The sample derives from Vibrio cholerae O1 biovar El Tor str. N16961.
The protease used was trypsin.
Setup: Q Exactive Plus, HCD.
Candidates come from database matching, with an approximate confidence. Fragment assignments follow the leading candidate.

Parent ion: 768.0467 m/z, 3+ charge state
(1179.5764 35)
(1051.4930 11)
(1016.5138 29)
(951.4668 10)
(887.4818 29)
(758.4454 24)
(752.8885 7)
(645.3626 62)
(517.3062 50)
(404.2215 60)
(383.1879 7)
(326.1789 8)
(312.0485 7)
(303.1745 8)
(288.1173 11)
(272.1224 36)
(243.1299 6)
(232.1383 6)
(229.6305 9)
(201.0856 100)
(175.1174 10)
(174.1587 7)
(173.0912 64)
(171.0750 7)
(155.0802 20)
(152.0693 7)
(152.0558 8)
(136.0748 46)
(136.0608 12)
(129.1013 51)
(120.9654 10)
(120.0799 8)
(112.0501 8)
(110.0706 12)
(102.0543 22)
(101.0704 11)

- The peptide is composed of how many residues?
  19 residues.

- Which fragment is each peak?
  175.1174 = y1, 232.1383 = y2, 303.1745 = y3, 404.2215 = y4, 517.3062 = y5, 645.3626 = y6, 758.4454 = y7, 887.4818 = y8, 201.0856 = b2, 102.0543 = a1, 173.0912 = a2, 243.1299 = int EL, 288.1173 = int AES, 101.0704 = imm(Q), 136.0748 = imm(Y)

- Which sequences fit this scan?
  EAESWYQTKYEELQITAGR
Confidence in the match: fairly high
Alternatives: none in contention

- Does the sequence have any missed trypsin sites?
  1 missed, following K9.

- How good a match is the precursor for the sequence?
  +11.7 ppm, based on a calculated m/z of 768.0377.